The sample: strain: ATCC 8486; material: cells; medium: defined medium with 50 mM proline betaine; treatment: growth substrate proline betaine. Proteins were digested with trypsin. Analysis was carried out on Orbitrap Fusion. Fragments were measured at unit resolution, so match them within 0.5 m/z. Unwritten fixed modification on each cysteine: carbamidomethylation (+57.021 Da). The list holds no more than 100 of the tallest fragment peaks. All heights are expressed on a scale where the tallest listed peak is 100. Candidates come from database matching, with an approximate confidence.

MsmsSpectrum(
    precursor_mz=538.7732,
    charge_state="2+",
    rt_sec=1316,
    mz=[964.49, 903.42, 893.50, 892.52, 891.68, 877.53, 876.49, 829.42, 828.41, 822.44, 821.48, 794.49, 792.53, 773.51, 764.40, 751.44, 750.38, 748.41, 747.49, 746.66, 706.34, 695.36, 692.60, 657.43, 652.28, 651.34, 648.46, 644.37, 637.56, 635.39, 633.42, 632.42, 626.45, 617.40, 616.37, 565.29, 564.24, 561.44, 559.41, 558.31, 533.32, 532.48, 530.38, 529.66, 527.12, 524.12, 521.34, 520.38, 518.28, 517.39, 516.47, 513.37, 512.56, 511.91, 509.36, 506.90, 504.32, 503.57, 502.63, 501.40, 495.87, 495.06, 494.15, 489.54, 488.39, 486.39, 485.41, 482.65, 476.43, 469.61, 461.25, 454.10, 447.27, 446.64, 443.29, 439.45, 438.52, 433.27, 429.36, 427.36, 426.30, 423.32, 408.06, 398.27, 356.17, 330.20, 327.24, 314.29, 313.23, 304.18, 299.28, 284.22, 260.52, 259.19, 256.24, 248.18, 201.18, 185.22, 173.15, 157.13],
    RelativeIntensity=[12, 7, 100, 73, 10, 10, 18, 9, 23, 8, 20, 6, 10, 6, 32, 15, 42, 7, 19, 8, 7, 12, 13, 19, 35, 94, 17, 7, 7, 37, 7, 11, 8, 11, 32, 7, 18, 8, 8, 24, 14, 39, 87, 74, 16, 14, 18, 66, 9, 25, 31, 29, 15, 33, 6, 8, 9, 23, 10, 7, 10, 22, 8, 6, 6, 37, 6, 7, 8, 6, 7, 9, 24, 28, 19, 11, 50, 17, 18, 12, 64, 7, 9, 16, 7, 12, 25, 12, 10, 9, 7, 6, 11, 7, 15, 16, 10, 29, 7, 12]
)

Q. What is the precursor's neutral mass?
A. Mass (neutral) 1075.532 Da, computed as (m/z − 1.00728) × 2.

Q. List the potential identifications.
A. {"AIAAVSMEER": "99%"}

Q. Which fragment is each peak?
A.
157.13 → y1-H2O or a2
185.22 → b2
256.24 → b3
299.28 → a4
304.18 → y2
327.24 → b4
426.30 → b5
427.36 → b5 iso1
433.27 → y3
485.41 → a6
513.37 → b6
529.66 → precursor-H2O²⁺
564.24 → y4
565.29 → y4 iso1
626.45 → b7-H2O
644.37 → b7
651.34 → y5
652.28 → y5 iso1
750.38 → y6
751.44 → y6 iso1
773.51 → b8
821.48 → y7
822.44 → y7 iso1
892.52 → y8

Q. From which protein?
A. Uncharacterized protein (B2M23_20595, A0AAC9QYG4), residues 171 to 180.

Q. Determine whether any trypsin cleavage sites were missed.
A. Missed sites: 0.